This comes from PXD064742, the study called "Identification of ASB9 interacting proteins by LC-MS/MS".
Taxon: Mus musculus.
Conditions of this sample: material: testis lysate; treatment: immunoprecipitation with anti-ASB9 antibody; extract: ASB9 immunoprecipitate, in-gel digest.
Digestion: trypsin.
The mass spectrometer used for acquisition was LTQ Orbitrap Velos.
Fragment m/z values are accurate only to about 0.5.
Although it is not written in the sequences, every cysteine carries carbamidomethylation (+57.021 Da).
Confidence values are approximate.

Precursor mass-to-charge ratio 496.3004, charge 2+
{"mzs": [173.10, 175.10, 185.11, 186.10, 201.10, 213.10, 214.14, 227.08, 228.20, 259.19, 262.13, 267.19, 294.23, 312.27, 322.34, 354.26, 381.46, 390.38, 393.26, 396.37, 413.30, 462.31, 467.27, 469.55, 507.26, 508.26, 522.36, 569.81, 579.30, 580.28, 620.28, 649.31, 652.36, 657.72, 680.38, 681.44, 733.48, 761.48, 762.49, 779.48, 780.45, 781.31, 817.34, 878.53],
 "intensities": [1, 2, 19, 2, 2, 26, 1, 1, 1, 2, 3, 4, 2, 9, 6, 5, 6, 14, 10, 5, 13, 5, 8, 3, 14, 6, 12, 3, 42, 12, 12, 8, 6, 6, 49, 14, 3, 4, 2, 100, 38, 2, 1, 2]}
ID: IVLSSVAFR - medium
Explained peaks:
- y1, 175.10
- a2, 185.11
- b2, 213.10
- y2, 322.34
- y7²⁺, 390.38
- y3, 393.26
- b4, 413.30
- y5, 579.30
- y5 isotope, 580.28
- y6-NH3, 649.31
- b7-H2O, 652.36
- y7-H2O, 761.48
- y7, 779.48
- y7 isotope, 780.45
- y8, 878.53